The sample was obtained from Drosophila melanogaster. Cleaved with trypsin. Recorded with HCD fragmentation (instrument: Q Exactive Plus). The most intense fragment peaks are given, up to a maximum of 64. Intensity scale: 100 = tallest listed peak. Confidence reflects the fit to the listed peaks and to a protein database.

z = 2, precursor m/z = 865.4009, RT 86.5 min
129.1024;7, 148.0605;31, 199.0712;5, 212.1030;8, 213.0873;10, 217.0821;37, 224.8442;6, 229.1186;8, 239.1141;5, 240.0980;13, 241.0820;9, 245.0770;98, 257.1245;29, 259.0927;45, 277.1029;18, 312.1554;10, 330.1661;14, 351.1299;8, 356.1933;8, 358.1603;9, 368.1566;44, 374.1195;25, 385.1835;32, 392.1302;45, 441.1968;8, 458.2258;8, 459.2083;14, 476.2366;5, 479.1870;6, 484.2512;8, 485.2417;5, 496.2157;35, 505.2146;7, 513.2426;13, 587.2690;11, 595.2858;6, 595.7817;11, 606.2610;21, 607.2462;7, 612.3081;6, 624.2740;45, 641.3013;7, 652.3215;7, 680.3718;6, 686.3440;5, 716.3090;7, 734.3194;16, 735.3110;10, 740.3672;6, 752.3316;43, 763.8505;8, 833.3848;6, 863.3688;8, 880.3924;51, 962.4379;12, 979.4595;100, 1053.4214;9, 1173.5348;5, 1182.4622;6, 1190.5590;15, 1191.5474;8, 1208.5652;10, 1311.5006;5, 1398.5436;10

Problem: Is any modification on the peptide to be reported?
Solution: No modification to report.

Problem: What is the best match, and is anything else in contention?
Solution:
* QQQQQQQVQTIDEE (confidence 99%)

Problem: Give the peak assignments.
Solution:
y1 +E	148.06
y2 +E	277.10
y3 +D	392.13
y4 +I	505.21
y5 +T	606.26
y6 +Q	734.32
y7 +V	833.38
b2 +QQ	257.12
b3 +Q	385.18
b4 +Q	513.24
b5 +Q	641.30
y2-H2O	259.09
y3-H2O	374.12
y6-H2O	716.31
b2-H2O	239.11
b2-NH3	240.10
b3-NH3	368.16
b4-NH3	496.22
b5-NH3	624.27
b6-NH3	752.33
b7-NH3	880.39
b8-NH3	979.46
b10-NH3	1208.57
internal DE-CO	217.08
internal ID	229.12
internal DE	245.08
internal TID-H2O	312.16
internal TID	330.17
internal QQV	356.19
internal IDE	358.16
internal QTID	458.23
internal TIDE	459.21
internal QQQV	484.25

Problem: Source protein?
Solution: Eukaryotic translation initiation factor 3 subunit C (eIF3c, A1ZAX1), residues 897 to 910.